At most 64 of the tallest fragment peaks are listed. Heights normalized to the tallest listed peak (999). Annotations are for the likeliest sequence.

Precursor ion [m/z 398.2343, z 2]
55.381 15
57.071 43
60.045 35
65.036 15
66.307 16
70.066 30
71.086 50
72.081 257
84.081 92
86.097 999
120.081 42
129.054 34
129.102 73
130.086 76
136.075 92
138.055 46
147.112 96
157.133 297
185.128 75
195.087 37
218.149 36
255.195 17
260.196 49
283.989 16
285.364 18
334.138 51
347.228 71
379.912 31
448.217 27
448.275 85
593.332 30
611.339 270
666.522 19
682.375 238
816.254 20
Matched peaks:
- y1, 147.112
- y2, 260.196
- y3, 347.228
- y4, 448.275
- y5, 611.339
- y6, 682.375
- b2, 185.128
- y1-H2O, 129.102
- y1-NH3, 130.086
- y5-H2O, 593.332
- a2, 157.133
- imm. S, 60.045
- imm. K-NH3, 84.081
- imm. L/I, 86.097
- imm. Y, 136.075
Call: LAYTSLK
Confidence: 99%
Alternatives: none found
PTMs: none; Monoisotopic mass: 794.4538 Da; Error: +0.3 ppm; Intensity explained: 76%; Protein match: prolyl oligopeptidase (SAMN05444388_102614, A0A1M5JMP6); Organism: Flavobacterium johnsoniae; Stretches of unproven order: none

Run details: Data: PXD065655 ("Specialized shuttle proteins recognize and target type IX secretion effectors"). Sample source (organism): Flavobacterium johnsoniae. Experimental condition: strain: CJ1827 (streptomycin-resistant derivative of ATCC 17061); material: cell lysate; medium: Casitone Yeast Extract (CYE); extract: anti-GFP co-immunoprecipitation after DSSO cross-linking. Digest: trypsin. The experiment used Q Exactive Plus as its mass spectrometer. The peak lists were processed by MaxQuant, which moves fragments of known charge to their 1+ m/z.